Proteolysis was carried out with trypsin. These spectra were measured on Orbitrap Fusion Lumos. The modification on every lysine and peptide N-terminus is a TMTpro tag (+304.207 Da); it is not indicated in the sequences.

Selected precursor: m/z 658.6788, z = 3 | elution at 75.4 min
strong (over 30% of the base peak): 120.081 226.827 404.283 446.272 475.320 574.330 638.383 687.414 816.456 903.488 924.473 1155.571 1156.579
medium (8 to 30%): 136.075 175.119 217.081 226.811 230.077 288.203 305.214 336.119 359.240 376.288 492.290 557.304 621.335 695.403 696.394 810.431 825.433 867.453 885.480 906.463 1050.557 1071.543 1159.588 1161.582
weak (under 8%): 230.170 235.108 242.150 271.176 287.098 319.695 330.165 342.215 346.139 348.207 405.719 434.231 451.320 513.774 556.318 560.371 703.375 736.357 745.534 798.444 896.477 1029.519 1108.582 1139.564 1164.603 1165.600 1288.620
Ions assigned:
- 175.12: y1
- 288.20: y2
- 359.24: y3
- 446.27: y4
- 574.33: y5
- 687.41: y6
- 816.46: y7
- 903.49: y8
- 1050.56: y9
- 1164.60: y11
- 404.28: b1
- 475.32: b2
- 638.38: b3
- 695.40: b4
- 810.43: b5
- 867.45: b6
- 924.47: b7
- 1071.54: b8
- 271.18: y2-NH3
- 342.22: y3-NH3
- 556.32: y5-H2O
- 557.30: y5-NH3
- 798.44: y7-H2O
- 885.48: y8-H2O
- 906.46: b7-H2O
- 376.29: a1
- 896.48: a7
- 217.08: int(SE)
- 230.08: int(GDG)
- 235.11: int(AY)
- 242.15: int(LQ)
- 287.10: int(GDGG)
- 330.17: int(SEL)
- 336.12: int(YGD)
- 120.08: F immonium
- 136.08: Y immonium
- 305.21: whole tag
- 1165.60: y11 iso1
Leading candidate: VAYGDGGFSELQSAIR (99%)
Elemental formula: C81[13C]7H137N21[15N]2O28; Intensity explained: 75%; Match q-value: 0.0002; Measured neutral mass: 1973.015 Da; Residues whose order the peaks leave open: none
Probably mixed in: YLDEFGIR/2 at m/z 658.86, with y4 492.29, y5 621.34, y6 736.36, b4 825.43, b6 1029.52